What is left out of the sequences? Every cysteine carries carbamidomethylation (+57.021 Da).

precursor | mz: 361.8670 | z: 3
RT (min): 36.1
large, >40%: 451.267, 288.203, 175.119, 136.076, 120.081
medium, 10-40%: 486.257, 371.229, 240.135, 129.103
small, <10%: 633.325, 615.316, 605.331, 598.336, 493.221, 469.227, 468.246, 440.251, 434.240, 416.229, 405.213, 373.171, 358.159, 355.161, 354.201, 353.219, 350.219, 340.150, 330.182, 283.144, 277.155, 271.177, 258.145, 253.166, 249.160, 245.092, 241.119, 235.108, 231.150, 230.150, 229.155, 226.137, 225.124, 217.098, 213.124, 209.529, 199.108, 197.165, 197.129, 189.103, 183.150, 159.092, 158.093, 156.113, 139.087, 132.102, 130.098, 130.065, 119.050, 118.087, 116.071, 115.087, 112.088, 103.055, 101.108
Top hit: KELDFYLR, probability 99%
Modifications: none
Calculated mass: 1082.5760 Da
Precursor mass error: +2.9 ppm
Intensity explained: 81%
Backbone bonds with an ion: 6 of 7
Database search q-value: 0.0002
Residues whose order the peaks leave open: K1-E2
Peak annotations:
101.11 a1
112.09 imm R-NH3
120.08 imm F
136.08 imm Y
158.09 y1-NH3
175.12 y1
226.14 y3²⁺
230.15 a2
240.14 b2-H2O
241.12 b2-NH3
249.16 int YL-CO
258.15 b2
271.18 y2-NH3
277.16 int YL
288.20 y2
340.15 int ELD-H2O
353.22 b3-H2O
354.20 b3-NH3
358.16 int ELD
371.23 b3
405.21 y6-NH3²⁺
434.24 y3-NH3
451.27 y3
468.25 b4-H2O
469.23 b4-NH3
486.26 b4
598.34 y4
605.33 a5
615.32 b5-H2O
633.33 b5

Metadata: Sample source (organism): Macrostomum lignano. The sample: strain: DV1; material: tail tissue; extract: deglycosylated. Enzymatic digestion was performed using Lys-N. Acquisition: HCD on Q Exactive.